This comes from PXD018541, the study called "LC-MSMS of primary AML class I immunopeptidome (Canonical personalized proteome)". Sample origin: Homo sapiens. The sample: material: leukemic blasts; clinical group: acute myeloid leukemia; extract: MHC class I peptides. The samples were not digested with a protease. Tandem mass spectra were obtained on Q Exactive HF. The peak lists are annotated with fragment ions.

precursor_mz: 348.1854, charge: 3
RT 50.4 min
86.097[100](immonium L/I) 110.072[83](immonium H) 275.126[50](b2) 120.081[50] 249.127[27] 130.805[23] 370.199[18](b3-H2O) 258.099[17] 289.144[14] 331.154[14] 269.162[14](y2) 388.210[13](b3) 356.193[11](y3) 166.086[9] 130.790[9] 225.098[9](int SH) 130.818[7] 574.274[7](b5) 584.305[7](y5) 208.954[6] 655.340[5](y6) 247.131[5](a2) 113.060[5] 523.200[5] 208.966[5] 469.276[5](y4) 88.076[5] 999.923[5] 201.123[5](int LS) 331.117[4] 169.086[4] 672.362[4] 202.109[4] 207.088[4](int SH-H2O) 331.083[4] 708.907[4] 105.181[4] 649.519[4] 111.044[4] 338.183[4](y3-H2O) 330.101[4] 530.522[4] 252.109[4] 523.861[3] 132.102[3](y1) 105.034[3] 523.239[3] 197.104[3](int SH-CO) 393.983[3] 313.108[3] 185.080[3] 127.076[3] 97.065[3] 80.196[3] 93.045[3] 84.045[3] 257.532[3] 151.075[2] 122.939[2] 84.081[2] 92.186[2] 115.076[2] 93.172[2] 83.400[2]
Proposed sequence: HHLADLSHL (prob. 99%)
Theoretical neutral mass: 1041.5356 Da
Precursor mass error: -1.2 ppm
Cleavages seen: 7 of 8
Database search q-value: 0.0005
Organism: Homo sapiens